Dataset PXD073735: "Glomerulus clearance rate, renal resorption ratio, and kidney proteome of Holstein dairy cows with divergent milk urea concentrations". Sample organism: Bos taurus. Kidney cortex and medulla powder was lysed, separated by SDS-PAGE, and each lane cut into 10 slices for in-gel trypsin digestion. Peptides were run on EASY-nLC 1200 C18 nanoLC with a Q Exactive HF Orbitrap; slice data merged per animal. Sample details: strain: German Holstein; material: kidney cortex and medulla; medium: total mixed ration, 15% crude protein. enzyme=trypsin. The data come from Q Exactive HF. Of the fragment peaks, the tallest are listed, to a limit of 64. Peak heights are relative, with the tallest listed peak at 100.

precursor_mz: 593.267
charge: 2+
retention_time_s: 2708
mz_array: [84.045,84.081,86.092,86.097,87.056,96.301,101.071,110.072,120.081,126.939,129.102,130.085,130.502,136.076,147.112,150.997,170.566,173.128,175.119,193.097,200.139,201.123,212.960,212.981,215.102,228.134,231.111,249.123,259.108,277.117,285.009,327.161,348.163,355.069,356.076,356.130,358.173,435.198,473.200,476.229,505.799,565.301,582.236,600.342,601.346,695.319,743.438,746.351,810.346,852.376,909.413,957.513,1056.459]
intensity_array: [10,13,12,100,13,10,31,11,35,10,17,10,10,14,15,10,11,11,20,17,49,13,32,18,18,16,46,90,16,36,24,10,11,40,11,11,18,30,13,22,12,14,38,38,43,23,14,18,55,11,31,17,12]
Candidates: {"EFVDLM(+15.99)NC(+71.04)K": "secure, 99%"}
Mods: oxidation on M6 and propionamide on C8; Molecular formula: C50H80N12O17S2; Monoisotopic mass: 1184.5206 Da; Matched intensity: 50%; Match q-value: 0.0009; Measured neutral mass: 1184.519 Da
Assignments: imm E-H2O (84.05); imm K-NH3 (84.08); imm L/I (86.10); imm N (87.06); imm F (120.08); y1-H2O (129.10); y1-NH3 (130.09); y1 (147.11); internal-VD (215.10); a2 (249.12); b2-H2O (259.11); b2 (277.12); y5++ (348.16); b3-H2O (358.17); y3 (435.20); b4-H2O (473.20); y4 (582.24); y5 (695.32); y6-CH4SO (746.35); y6 (810.35); y7 (909.41)